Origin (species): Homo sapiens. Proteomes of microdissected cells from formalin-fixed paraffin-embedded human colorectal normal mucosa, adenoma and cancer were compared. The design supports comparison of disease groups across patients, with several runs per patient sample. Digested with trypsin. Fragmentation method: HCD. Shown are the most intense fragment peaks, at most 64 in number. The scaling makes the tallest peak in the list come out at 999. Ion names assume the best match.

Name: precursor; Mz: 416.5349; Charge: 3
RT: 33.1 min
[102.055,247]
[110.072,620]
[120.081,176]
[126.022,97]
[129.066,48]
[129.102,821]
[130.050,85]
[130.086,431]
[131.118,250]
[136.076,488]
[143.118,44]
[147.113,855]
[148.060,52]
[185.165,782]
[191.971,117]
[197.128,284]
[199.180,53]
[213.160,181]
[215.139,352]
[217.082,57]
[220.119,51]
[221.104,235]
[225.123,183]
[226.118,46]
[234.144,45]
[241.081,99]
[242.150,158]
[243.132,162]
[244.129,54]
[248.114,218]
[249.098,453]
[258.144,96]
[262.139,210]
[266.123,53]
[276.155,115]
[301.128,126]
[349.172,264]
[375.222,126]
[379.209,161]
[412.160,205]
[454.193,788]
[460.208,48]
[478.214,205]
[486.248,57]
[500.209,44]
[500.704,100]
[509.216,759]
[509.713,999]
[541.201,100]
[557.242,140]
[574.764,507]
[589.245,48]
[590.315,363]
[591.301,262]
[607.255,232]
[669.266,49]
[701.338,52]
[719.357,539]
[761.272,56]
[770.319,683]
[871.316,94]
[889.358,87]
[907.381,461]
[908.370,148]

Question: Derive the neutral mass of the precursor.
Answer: Taking the proton mass 1.00728 off the m/z and then multiplying by 3 gives 1246.583 Da.

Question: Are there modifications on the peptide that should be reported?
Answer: Yes, the peptide is modified: deamidation on Q6.

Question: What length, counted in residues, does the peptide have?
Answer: A total of 10 residues.

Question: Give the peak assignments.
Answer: 147.11 is y1 | 262.14 is y2 | 349.17 is y3 | 478.21 is y4 | 607.26 is y5 | 770.32 is y6 | 907.38 is y7 | 454.19 is y7++ | 574.76 is y9++ | 213.16 is b2 | 129.10 is y1-H2O | 130.09 is y1-NH3 | 244.13 is y2-H2O | 460.21 is y4-H2O | 589.25 is y5-H2O | 509.22 is y8-H2O++ | 509.71 is y8-NH3++ | 185.17 is a2 | 217.08 is int ES | 242.15 is int LQ | 266.12 is int QH | 301.13 is int HY | 379.21 is int LQH | 102.06 is Imm-E | 110.07 is Imm-H | 136.08 is Imm-Y

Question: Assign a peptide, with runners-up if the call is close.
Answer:
  VLQHYQ(deam)ESDK 99%

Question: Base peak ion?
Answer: mz=509.713; ion=y8-NH3++; description=the last 8 residues (QHYQESDK), charge 2+ after loss of ammonia

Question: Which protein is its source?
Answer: Mitochondrial carrier homolog 2 (MTCH2, Q9Y6C9), residues 91 to 100.

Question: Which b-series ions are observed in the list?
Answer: b2.